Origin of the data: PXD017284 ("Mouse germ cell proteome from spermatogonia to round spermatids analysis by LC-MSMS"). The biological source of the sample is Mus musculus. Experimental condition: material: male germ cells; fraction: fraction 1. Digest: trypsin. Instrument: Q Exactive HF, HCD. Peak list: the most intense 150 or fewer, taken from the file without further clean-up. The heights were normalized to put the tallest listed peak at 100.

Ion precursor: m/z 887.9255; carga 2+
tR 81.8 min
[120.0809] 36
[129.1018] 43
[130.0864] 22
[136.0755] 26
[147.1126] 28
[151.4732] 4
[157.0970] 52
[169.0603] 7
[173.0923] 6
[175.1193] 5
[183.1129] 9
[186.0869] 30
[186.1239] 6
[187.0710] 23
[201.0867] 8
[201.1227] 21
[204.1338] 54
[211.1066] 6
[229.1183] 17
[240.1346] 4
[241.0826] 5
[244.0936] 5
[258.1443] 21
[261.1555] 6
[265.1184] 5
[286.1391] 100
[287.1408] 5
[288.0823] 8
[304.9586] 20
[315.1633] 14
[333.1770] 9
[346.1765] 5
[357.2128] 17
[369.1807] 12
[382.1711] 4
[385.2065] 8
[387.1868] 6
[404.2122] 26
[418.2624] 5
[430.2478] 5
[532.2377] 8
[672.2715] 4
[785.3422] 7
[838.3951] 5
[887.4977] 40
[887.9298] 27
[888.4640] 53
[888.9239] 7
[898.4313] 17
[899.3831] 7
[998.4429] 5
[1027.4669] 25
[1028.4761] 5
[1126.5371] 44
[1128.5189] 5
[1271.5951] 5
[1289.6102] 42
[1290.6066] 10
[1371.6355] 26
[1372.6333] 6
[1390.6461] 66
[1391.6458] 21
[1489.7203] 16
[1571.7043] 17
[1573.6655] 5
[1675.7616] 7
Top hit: VGEVTYVELLMDAEGK and a sodium ion in place of a proton (+21.982 Da), position not fixed by the fragments
Estimated confidence: high
Protein: Heterogeneous nuclear ribonucleoprotein M (Hnrnpm, Q9D0E1); Protein's organism: Mus musculus
Peak assignments: 286.1391: b3, 1390.6461: y12, 204.1338: y2, 157.0970: b2, 1126.5371: y10, 129.1018: a2, 1289.6102: y11, 147.1126: y1, 887.9298: p²⁺, 136.0755: imm. Y, 1371.6355: b12, 404.2122: y4, 1027.4669: y9, 187.0710: internal GE, 130.0864: y1-NH3, 1391.6458: y12 isotope, 201.1227: internal VT, 258.1443: a3, 357.2128: a4, 1571.7043: b14, 229.1183: internal EV, 898.4313: y8, 1489.7203: y13, 315.1633: y3-H2O, 1290.6066: y11 isotope, 333.1770: y3, 183.1129: internal VT-H2O, 201.0867: internal AE, 385.2065: b4, 169.0603: internal GE-H2O, 1675.7616: y15, 785.3422: y7, 387.1868: y4-NH3, 1372.6333: b12 isotope, 186.1239: y2-H2O, 211.1066: internal EV-H2O, 173.0923: internal AE-CO, 838.3951: y15²⁺, 1271.5951: y11-H2O, 1028.4761: y9 isotope, 287.1408: b3 isotope, 265.1184: internal TY, 672.2715: y6